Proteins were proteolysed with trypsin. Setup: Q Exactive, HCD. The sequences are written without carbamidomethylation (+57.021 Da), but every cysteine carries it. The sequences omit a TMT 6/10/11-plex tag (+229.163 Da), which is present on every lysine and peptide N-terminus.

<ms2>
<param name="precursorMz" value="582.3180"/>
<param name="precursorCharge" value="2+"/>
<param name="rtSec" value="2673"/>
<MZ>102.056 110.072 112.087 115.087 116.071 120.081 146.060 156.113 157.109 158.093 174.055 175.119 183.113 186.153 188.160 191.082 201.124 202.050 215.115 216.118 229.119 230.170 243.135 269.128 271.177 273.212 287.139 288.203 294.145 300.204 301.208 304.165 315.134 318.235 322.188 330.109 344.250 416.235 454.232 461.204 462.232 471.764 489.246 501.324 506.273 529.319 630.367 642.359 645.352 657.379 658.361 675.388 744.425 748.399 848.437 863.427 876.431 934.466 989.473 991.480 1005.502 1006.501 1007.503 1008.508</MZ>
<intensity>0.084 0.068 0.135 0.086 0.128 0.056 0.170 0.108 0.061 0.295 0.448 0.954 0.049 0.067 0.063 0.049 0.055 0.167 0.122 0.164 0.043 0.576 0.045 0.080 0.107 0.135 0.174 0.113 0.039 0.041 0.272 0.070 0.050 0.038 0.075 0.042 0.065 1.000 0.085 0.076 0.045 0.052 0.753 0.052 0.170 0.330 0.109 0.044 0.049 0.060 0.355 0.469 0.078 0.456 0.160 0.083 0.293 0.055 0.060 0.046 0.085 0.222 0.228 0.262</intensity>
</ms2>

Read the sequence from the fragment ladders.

For precursor m/z 582.3180 and charge 2+: neutral mass 1162.621 Da.

Start at 19.018 (water plus a proton) and follow the y series from the C-terminus:
y1 175.119: +156.101 = R
y2 288.203: +113.084 = L/I
y ion 506.273: +218.070 = a gap, perhaps A + M(+15.99), or M + S
y ion 748.399: +242.126 = a gap, perhaps E + L/I
y ion 863.427: +115.028 = D
Beyond the last y ion, up to the whole peptide (MH+): 300.20 = A with the terminal +229.16

b ions, from the N-terminus, starting at a proton (1.007):
b1 301.208: +300.201 = A with the terminal +229.16
b2 416.235: +115.027 = D
b3 529.319: +113.084 = L/I
b4 658.361: +129.042 = E
b ion 876.431: +218.070 = a gap, perhaps A + M(+15.99), or M + S
How far from the last b ion to MH+ minus water? 269.19 = a gap, perhaps L/I + R

That gives ADLE[218.070 Da]LR; these steps do not settle the rest. Each L may be isoleucine.

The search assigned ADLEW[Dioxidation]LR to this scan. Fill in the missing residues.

218.070: W[Dioxidation], 218.069 by calculation
The peptide's calculated mass is 1162.619 Da.

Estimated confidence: 90%
What each peak is:
102.06 → imm E
112.09 → imm R-NH3
157.11 → y1-H2O
158.09 → y1-NH3
175.12 → y1
201.12 → internal DL-CO
229.12 → internal DL
230.17 → intact tag
243.14 → internal LE
271.18 → y2-NH3
273.21 → a1
288.20 → y2
301.21 → b1
416.24 → b2
461.20 → internal LEW[Dioxidation]
489.25 → y3-NH3
501.32 → a3
506.27 → y3
529.32 → b3
630.37 → a4
658.36 → b4
748.40 → y5
848.44 → a5
863.43 → y6
876.43 → b5